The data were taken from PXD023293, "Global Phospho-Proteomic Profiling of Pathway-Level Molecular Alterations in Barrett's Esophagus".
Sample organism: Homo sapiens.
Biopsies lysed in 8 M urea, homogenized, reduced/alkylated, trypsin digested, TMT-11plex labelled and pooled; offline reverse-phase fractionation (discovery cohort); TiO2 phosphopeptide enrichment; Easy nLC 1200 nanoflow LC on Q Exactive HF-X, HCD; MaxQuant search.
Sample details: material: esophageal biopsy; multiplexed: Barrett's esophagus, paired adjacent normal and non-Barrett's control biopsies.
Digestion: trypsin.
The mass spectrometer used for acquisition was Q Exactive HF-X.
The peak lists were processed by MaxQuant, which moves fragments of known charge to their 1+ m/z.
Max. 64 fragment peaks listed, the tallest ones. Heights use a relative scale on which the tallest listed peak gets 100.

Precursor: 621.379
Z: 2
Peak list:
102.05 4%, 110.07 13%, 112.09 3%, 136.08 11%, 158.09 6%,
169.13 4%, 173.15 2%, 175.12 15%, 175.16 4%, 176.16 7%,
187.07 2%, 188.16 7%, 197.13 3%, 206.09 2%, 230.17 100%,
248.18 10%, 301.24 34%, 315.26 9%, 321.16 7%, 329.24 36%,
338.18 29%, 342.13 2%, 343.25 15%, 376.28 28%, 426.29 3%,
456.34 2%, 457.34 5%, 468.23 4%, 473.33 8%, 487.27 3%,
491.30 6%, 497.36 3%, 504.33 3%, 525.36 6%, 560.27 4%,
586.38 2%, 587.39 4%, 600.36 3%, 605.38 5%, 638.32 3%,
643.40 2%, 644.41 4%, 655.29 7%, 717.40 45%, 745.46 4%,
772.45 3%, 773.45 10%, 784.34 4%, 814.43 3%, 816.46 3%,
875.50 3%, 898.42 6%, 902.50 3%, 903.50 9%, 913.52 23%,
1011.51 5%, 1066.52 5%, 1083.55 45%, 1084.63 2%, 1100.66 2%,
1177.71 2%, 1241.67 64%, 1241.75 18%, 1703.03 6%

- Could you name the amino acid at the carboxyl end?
  K, lysine.

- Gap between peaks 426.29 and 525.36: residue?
  A gap of 99.07 fits valine (V), residue mass 99.07.

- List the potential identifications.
  [TMT6plex]-VPVPEDK[TMT6plex] (highly likely, 95%)

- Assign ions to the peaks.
  230.17 is cleaved tag | 717.40 is y4+ | 329.24 is b1+ | 301.24 is a1+ | 376.28 is y1+ | 913.52 is y6+ | 1241.75 is parent+ | 491.30 is y2+ | 525.36 is b3+ | 102.05 is immonium E | 426.29 is b2+ | 497.36 is a3+ | 816.46 is y5+ | 342.13 is internal PED

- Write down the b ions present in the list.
  b1, b2 and b3.

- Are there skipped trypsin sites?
  Missed sites: 0.

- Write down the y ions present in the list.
  y1, y2, y4, y5 and y6.